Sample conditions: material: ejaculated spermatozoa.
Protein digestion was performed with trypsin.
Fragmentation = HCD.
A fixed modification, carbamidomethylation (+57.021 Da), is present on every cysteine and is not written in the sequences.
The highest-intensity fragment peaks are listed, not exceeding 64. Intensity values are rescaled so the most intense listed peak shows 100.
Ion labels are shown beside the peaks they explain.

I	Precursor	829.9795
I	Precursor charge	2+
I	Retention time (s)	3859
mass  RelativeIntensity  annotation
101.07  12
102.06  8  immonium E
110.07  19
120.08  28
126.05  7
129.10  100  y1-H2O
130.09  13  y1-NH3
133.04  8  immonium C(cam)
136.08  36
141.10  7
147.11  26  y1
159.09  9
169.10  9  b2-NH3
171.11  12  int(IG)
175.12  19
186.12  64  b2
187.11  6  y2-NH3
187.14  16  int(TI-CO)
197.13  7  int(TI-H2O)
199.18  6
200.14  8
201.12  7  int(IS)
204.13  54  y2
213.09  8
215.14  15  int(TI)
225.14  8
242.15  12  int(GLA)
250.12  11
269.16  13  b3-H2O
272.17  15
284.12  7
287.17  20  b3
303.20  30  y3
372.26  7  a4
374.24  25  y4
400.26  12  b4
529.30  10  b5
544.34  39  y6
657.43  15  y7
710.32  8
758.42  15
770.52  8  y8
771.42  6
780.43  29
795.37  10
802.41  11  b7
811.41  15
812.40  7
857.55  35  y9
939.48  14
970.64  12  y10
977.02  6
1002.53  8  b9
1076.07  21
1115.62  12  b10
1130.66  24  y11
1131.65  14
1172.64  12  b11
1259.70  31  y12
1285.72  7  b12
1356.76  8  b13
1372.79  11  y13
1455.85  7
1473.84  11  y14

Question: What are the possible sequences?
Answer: GKTIECISLIGLAVGK
Match confidence: firm
Lower-ranked matches: none in contention

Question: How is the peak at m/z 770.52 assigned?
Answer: The peak at m/z 770.52 is assigned to y8, which represents the last 8 residues (LIGLAVGK), charge 1+.

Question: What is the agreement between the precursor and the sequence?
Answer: That is an error of +0.5 ppm, since the calculated m/z is 829.9791.